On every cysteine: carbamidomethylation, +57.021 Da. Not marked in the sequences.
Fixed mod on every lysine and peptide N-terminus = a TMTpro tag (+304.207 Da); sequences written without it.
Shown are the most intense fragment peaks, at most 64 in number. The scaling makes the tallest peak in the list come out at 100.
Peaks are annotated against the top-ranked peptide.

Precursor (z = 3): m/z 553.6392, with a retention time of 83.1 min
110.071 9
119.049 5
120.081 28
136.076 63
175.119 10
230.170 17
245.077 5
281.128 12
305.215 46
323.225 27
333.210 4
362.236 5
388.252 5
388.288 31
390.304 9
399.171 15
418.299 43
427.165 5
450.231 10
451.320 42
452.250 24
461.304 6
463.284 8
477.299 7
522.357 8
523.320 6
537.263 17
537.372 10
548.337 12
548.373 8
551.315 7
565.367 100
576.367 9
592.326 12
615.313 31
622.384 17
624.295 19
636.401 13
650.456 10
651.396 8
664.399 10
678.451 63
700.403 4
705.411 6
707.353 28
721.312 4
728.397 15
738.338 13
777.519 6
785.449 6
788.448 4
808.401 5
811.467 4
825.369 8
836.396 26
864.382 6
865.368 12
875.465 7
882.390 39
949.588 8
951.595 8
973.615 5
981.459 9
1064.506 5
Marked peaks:
175.119 y1 +R
450.231 y4 +SST
537.263 y5 +S
624.295 y6 +S
738.338 y7 +N
825.369 y8 +S
882.390 y9 +G
981.459 y10 +V
418.299 b1 +L
565.367 b2 +F
678.451 b3 +I
777.519 b4 +V
721.312 y7-NH3
864.382 y9-H2O
865.368 y9-NH3
390.304 a1
537.372 a2
650.456 a3
120.081 imm(F)
305.215 tag ion
First choice: LFIVGSNSSSSTR
Estimated confidence: confident, 99%
Molecular formula: C65[13C]7H120N18[15N]2O24; Monoisotopic mass: 1657.8960 Da; Intensity explained: 45%; Cleavages seen: 10 of 12; Source protein: Glutamate--cysteine ligase regulatory subunit (Gclm, O09172); Residues: 95-107; Taxon: Mus musculus; Precursor neutral mass: 1657.896 Da

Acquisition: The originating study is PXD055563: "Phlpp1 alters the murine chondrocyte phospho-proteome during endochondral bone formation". The material is from Mus musculus. Digested with trypsin. Instrument for these spectra: Orbitrap Fusion Lumos.